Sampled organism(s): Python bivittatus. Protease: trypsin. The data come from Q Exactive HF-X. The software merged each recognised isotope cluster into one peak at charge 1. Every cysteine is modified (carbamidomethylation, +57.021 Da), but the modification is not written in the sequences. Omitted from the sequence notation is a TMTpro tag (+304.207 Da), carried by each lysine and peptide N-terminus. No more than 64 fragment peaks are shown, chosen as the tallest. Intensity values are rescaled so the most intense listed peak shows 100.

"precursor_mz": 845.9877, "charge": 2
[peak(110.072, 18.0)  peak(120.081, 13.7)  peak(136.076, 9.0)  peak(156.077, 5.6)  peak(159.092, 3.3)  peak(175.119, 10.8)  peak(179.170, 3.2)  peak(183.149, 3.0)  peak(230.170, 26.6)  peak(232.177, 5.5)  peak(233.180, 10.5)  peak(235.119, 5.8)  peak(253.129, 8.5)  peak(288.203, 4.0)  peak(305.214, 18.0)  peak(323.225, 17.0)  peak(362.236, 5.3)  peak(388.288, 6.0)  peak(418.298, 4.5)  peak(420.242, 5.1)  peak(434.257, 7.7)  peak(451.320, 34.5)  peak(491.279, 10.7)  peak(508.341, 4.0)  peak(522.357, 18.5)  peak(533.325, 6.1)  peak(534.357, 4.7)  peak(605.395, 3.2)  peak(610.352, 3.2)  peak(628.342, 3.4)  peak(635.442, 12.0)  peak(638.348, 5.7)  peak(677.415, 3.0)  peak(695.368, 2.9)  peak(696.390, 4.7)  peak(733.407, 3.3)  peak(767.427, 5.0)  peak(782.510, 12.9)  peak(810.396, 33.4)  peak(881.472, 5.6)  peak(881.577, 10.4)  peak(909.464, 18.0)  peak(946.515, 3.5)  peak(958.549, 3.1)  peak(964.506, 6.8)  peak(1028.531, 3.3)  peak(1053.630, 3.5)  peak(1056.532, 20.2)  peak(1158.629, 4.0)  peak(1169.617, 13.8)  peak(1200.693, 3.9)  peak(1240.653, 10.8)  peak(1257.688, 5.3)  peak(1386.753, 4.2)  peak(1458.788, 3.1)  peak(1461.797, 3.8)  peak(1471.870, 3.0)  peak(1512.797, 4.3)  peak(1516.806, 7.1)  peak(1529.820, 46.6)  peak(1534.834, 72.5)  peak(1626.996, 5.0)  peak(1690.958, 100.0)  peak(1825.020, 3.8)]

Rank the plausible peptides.
#1 GEFGDVFLAK 99%

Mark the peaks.
120.081: Imm-F, 305.214: whole tag, 362.236: b1+, 451.320: y1+, 491.279: b2+, 522.357: y2+, 610.352: a3+, 635.442: y3+, 638.348: b3+, 695.368: b4+, 782.510: y4+, 810.396: b5+, 881.472: a6+, 881.577: y5+, 909.464: b6+, 1028.531: a7+, 1053.630: y7+, 1056.532: b7+, 1169.617: b8+, 1200.693: y8+, 1240.653: b9+, 1690.958: prec+

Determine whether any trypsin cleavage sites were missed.
Zero.

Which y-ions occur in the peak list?
y1, y2, y3, y4, y5, y7 and y8.

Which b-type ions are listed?
b1, b2, b3, b4, b5, b6, b7, b8 and b9.

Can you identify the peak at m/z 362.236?
m/z 362.236 = b1+; the first residue (G), charge 1+.